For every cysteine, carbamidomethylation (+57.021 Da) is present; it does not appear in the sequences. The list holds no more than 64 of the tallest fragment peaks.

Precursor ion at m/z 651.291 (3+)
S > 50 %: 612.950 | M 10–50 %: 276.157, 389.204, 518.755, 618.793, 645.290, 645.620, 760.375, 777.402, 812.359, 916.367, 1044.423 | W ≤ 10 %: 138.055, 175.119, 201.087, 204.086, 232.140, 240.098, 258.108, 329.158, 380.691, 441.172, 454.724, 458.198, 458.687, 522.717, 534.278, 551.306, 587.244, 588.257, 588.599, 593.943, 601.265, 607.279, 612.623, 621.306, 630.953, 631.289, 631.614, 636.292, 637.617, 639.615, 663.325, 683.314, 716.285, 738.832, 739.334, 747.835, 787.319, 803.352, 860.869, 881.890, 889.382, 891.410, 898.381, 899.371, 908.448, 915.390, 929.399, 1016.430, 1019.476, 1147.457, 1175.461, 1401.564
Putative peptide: DGREQ[+0.9840]EAEQMPEYRGR
Reliability: 99%
Modified residues: deamidation on Q5
Formula: C78H122N26O31S
Monoisotopic mass: 1950.8490 Da
Cleavages seen: 13 of 15
Source protein: Butyrophilin subfamily 1 member A1 (BTN1A1, Q13410)
Position in protein: 79-94
Fragment matches:
175.119: y1
201.087: internal-EA
232.140: y2
240.098: internal-EQ-H2O
258.108: internal-EQ
276.157: y4++
329.158: b3
380.691: y6-NH3++
389.204: y6++
441.172: b4-NH3
454.724: y7++
458.198: b4
458.687: b8++
518.755: y8++
522.717: b9++
534.278: y4-NH3
551.306: y4
587.244: b5
593.943: y14+++
612.950: y15+++
618.793: y10++
645.290: precursor-H2O+++
645.620: precursor-NH3+++
663.325: y5-NH3
683.314: y11++
716.285: b6
738.832: y12-H2O++
739.334: y12-NH3++
747.835: y12++
760.375: y6-NH3
777.402: y6
787.319: b7
803.352: y13-H2O++
812.359: y13++
860.869: b14++
881.890: y14-NH3++
889.382: b15++
891.410: y7-NH3
908.448: y7
916.367: b8
1016.430: a9
1019.476: y8-NH3
1044.423: b9
1175.461: b10
1401.564: b12

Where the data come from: The sample was taken from Homo sapiens. Recorded for this sample: material: breast milk. Enzyme used for proteolysis: trypsin. Fragmentation was carried out by HCD.